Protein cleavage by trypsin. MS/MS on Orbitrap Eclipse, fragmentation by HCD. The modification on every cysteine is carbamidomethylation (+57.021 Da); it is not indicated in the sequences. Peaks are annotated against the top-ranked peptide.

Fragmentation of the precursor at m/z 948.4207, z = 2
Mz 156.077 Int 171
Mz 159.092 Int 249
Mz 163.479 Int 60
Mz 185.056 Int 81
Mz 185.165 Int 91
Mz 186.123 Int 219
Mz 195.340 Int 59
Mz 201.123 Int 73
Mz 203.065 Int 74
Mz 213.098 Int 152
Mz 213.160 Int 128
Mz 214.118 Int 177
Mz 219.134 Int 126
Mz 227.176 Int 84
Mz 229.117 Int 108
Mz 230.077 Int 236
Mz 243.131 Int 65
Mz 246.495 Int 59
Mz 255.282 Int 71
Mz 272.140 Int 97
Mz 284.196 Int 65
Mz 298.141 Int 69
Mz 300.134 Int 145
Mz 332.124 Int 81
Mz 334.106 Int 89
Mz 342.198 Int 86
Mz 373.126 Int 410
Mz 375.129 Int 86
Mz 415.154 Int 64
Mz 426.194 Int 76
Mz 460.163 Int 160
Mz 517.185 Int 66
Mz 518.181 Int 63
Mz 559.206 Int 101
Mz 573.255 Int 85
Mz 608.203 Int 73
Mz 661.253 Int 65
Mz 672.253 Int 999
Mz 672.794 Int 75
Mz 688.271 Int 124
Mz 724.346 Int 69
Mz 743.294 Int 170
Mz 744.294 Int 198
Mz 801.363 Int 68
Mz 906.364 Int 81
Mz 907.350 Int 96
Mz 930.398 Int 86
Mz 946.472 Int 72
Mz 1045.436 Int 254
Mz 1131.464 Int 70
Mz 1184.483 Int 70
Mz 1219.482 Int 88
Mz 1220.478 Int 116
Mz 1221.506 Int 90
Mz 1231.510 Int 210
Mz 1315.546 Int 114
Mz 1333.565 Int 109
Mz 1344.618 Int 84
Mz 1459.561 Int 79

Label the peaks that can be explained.
* 219.134 = y2 +IS
* 214.118 = b2 +NV
* 573.255 = b5 +TEE
* 688.271 = b6 +D
* 801.363 = b7 +L
* 930.398 = b8 +E
* 1045.436 = b9 +D
* 1231.510 = b10 +W
* 1344.618 = b11 +L
* 201.123 = y2-H2O
* 298.141 = b3-NH3
* 426.194 = b4-H2O
* 186.123 = a2
* 334.106 = internal DSM
* 159.092 = immonium W

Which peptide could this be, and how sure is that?
1. NVTEEDLEDWLDSMIS - strong, 90%

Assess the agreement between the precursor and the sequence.
Against the calculated m/z of 948.4144, the error is +6.6 ppm.

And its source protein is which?
Cell death regulator Aven isoform X2 (Aven, A0A9J7JT49), residues 389 to 404 (not unique: other genes encoding it, 2).

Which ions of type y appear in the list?
y2.